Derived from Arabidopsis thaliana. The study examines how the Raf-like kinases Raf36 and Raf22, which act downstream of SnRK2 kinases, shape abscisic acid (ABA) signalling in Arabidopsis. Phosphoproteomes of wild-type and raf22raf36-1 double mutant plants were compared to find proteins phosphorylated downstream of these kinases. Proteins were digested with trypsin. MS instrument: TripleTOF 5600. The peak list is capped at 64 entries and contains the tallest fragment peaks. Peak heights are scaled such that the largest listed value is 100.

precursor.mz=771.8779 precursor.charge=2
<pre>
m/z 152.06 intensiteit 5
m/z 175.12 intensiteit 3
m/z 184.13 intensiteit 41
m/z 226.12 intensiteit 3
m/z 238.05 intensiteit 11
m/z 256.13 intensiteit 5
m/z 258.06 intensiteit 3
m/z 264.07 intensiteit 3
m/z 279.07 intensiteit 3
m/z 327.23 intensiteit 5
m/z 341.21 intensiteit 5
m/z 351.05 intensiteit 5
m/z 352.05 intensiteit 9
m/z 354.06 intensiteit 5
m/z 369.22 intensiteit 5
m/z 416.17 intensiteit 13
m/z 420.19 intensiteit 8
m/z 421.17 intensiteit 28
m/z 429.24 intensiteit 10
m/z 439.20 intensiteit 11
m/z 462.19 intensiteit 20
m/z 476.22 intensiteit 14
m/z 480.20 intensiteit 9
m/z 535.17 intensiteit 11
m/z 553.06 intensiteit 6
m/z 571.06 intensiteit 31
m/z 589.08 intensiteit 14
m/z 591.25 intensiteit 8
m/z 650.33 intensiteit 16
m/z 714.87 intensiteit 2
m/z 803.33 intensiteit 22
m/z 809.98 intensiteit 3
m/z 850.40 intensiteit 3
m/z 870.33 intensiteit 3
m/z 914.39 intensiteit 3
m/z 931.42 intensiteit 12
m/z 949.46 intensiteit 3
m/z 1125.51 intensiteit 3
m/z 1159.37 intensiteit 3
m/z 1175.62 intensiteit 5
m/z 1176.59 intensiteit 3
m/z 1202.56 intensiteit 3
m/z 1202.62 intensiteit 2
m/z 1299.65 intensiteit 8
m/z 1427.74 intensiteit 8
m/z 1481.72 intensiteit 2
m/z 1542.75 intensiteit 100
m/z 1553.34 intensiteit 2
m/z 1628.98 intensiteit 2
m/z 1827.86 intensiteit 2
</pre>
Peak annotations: [(175.12, "y1 +R"), (476.22, "y3 +WD"), (591.25, "y4 +D"), (803.33, "y6 +PD"), (931.42, "y7 +K"), (1202.56, "y10 +SAL"), (1427.74, "y12 +KP"), (914.39, "y7-NH3"), (226.12, "b2-H2O"), (1542.75, "precursor")]
Matches:
1. DKPSALKPDDWDR, 99%
Chemical formula: C67H103N19O23 | Monoisotopic mass: 1541.7474 Da | Precursor error: -4.0 ppm | Neutral mass: 1541.741 Da | Order not fixed by the main ion series: K2-P3, S4-L6, P8-D9, W11-D12